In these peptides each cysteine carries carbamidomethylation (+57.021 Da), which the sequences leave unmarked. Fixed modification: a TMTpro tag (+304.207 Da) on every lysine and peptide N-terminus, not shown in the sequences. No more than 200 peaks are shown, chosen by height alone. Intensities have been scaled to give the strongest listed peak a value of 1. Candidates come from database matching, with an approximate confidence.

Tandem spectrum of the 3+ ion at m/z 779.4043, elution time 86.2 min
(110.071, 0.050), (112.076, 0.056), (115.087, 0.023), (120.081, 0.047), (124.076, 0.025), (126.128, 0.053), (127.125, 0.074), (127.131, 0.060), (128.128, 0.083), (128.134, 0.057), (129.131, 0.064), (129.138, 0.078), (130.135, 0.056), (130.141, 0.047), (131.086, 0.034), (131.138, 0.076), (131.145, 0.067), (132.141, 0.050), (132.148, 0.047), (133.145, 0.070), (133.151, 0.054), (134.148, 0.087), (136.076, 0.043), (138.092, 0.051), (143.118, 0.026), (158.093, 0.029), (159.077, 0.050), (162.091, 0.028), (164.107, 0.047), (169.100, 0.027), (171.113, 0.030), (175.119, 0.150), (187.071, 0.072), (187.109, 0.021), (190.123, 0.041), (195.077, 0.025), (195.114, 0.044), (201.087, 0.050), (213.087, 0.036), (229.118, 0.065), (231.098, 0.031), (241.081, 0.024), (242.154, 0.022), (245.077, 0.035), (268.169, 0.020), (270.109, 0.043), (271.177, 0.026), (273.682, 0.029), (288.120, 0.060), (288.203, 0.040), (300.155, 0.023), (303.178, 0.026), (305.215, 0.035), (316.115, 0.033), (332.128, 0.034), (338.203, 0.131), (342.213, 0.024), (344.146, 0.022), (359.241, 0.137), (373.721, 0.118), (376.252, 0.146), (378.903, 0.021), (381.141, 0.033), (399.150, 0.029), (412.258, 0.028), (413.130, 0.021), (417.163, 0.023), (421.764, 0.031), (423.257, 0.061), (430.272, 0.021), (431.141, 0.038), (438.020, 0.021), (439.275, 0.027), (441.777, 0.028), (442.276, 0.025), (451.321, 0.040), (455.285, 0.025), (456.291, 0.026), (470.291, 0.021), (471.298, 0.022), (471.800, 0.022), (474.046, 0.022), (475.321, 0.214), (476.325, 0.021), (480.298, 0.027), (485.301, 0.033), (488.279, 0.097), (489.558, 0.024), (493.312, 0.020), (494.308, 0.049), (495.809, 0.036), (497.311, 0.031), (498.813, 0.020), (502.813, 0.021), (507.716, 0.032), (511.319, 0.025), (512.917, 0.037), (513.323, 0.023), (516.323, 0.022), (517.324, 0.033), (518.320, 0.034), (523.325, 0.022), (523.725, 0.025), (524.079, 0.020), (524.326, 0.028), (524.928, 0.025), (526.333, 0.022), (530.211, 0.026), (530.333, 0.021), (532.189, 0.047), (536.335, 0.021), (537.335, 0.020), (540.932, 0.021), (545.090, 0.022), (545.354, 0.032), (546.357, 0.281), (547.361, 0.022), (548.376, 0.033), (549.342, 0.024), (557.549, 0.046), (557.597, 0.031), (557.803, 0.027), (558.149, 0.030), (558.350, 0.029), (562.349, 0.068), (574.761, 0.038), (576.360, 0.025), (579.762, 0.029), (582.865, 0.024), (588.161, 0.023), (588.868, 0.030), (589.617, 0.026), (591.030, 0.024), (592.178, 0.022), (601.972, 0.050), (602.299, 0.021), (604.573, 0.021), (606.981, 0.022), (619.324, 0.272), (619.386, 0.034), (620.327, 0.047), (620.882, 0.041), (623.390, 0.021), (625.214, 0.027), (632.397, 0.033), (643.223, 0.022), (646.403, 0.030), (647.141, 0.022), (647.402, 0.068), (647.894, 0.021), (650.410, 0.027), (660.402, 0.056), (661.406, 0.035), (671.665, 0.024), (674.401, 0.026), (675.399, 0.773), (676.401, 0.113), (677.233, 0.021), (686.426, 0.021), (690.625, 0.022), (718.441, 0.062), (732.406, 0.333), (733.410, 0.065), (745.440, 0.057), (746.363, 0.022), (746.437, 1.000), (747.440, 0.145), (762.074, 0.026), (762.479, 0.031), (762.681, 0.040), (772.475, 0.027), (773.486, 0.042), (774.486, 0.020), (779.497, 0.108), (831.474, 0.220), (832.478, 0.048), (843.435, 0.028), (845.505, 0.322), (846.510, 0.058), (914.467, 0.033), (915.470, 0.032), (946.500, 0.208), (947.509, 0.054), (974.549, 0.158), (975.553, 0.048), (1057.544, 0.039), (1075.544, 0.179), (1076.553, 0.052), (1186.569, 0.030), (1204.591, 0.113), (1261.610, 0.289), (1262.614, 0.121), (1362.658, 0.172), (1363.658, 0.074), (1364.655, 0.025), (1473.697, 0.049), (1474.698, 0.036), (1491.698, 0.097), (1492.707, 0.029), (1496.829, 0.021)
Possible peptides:
1. AVAEAVETGEEDVIMEALR, probability 0.99
Mods: only the fixed ones
Mass error: +0.4 ppm
Bond coverage: 18 of 18
Taxon: Homo sapiens
Stretches of unproven order: none
Peak identities:
b5 746.437
b4 675.399
y6 732.406
b6 845.505
y11 1261.610
b3 546.357
y5 619.324
y7 831.474
b2 475.321
y8 946.500
y9 1075.544
y12 1362.658
b7 974.549
y1 175.119
b1 376.252
b5 M+1 747.440
y3 359.241
y11 M+1 1262.614
b4 M+1 676.401
y10 1204.591
y13 1491.698
y4 488.279
tag reporter 134.148
tag reporter 128.128
tag reporter 129.138
tag reporter 131.138
tag reporter 127.125
y12 M+1 1363.658
internal-GE 187.071
tag reporter 133.145
a4 647.402
tag reporter 131.145
internal-VE 229.118
y6 M+1 733.410
tag reporter 129.131
a5 718.441
internal-ETG 288.120
tag reporter 127.131
b6 M+1 846.510
tag reporter 128.134
tag reporter 130.135
y8 M+1 947.509
tag reporter 133.151
tag reporter 126.128
y9 M+1 1076.553
tag reporter 132.141
internal-TG 159.077
internal-AE 201.087
y13-H2O 1473.697
y7 M+1 832.478
b7 M+1 975.553
y5 M+1 620.327
tag reporter 130.141
tag reporter 132.148
internal-ETG-H2O 270.109
y2 288.203
y9-H2O 1057.544
internal-GEED 431.141
y13-H2O M+1 1474.698
internal-ET-H2O 213.087
internal-ED 245.077
tag ion 305.215
internal-MEA 332.128
internal-GEE 316.115
internal-ET 231.098
internal-VA 171.113
y10-H2O 1186.569
y13 M+1 1492.707
y1-NH3 158.093
internal-VA-CO 143.118
y2-NH3 271.177
y12 M+2 1364.655
y3-NH3 342.213
internal-VAE 300.155
internal-ETGE 417.163
internal-EDV 344.146
b3 M+1 547.361
b2 M+1 476.325

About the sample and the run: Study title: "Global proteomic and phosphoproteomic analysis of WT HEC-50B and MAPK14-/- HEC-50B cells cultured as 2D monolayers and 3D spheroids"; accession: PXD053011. The biological material was derived from Homo sapiens. Experimental condition: strain: HEC-50B; material: cells; time: 12 days culture; extract: phosphopeptides (Fe-NTA enrichment); mixed conditions: wild type and MAPK14 knockout, 2D monolayer and 3D spheroid; fraction: 1. Enzyme: trypsin. Tandem mass spectra were obtained on Orbitrap Exploris 480 by means of HCD fragmentation.